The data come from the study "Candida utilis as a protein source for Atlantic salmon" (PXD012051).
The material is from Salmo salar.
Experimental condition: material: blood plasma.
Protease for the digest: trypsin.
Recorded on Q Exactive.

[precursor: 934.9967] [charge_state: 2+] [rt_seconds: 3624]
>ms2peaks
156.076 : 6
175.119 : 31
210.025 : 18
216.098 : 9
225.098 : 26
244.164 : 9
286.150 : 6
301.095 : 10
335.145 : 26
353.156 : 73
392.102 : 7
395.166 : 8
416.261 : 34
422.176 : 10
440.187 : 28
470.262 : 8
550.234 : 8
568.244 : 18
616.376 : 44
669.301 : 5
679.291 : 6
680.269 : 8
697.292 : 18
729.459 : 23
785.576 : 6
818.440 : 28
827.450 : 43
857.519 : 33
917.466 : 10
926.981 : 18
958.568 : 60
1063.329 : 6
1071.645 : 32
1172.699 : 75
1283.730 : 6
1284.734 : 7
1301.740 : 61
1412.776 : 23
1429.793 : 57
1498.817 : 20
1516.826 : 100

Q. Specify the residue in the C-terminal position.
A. R (arginine).

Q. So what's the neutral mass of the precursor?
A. Neutral mass: 1867.979 Da; formula: (m/z − 1.00728) × 2.

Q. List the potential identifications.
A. TNHSQETLTQITVLQR - firm

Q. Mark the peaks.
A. y1 = 175.119; b2 = 216.098; internal HS = 225.098; y2-NH3 = 286.150; b3-H2O = 335.145; b3 = 353.156; y3 = 416.261; b4-H2O = 422.176; b4 = 440.187; b5-H2O = 550.234; b5 = 568.244; y5 = 616.376; b6-NH3 = 680.269; b6 = 697.292; y6 = 729.459; y14-H2O 2+ = 818.440; y14 2+ = 827.450; y7 = 857.519; y8 = 958.568; y9 = 1071.645; y10 = 1172.699; y11-H2O = 1283.730; y11-H2O isotope = 1284.734; y11 = 1301.740; y12-NH3 = 1412.776; y12 = 1429.793; y13-H2O = 1498.817; y13 = 1516.826

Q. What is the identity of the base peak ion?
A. Assignment for m/z 1516.826: y13, i.e. the last 13 residues (SQETLTQITVLQR), charge 1+.

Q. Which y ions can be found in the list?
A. y1, y3, y5, y6, y7, y8, y9, y10, y11, y12, y13 and y14.

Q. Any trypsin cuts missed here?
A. Zero.